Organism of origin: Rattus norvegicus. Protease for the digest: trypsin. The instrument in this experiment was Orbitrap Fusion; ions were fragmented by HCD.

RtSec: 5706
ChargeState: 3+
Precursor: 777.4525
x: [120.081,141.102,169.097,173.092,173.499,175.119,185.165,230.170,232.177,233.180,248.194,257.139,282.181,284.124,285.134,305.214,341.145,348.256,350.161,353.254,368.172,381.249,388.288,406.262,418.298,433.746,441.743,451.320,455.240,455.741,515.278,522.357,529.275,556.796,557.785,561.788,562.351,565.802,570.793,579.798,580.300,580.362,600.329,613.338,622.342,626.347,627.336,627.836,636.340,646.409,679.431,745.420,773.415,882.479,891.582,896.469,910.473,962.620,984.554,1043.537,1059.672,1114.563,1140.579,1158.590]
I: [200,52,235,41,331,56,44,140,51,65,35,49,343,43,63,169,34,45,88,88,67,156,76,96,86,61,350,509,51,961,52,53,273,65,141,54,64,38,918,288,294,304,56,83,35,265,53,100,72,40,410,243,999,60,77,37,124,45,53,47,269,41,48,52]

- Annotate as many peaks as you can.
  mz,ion
451.32,y1
580.36,y2
679.43,y3
891.58,y5
962.62,y6
1059.67,y7
406.26,b1
626.35,b3
773.42,b4
910.47,b5
455.74,b5++
529.28,b6++
1158.59,b7
579.80,b7++
636.34,b8++
562.35,y2-H2O
1140.58,b7-H2O
570.79,b7-H2O++
627.34,b8-H2O++
745.42,a4
882.48,a5
141.10,int(PA-CO)
169.10,int(PA)
257.14,int(FH-CO)
282.18,int(IPA)
285.13,int(FH)
381.25,int(PALV)
120.08,immonium F
305.21,whole tag
580.30,b7++ 13C

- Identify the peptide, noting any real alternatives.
  (tmtpro)-TYGFHFTIPALVVEK(tmtpro)
Conf.: 99%
Close rivals: none

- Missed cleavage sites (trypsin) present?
  None.